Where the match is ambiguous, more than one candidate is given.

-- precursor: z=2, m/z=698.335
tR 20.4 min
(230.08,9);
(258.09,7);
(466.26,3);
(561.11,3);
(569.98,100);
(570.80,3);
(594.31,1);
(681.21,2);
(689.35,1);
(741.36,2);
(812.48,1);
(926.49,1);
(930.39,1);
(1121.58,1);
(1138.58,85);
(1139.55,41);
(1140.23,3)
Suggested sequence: [+57.0215]-SIPDNAFQSFGR
Reliability: 60%
Neutral mass: 1394.655 Da
Fragment assignments: 466.26 y4, 594.31 y5, 741.36 y6, 926.49 y8, 1138.58 y10, 569.98 y10^2+, 258.09 b2, 930.39 b8, 230.08 a2, 1139.55 y10 iso1

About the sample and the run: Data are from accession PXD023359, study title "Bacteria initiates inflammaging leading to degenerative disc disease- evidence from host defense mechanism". Sample source (organism): Homo sapiens. Recorded for this sample: clinical group: degenerated disc. The proteins had been digested by trypsin. Fragmentation by CID; spectra measured on LTQ Orbitrap Velos. Low-resolution MS/MS; allow 0.5 m/z on fragment masses.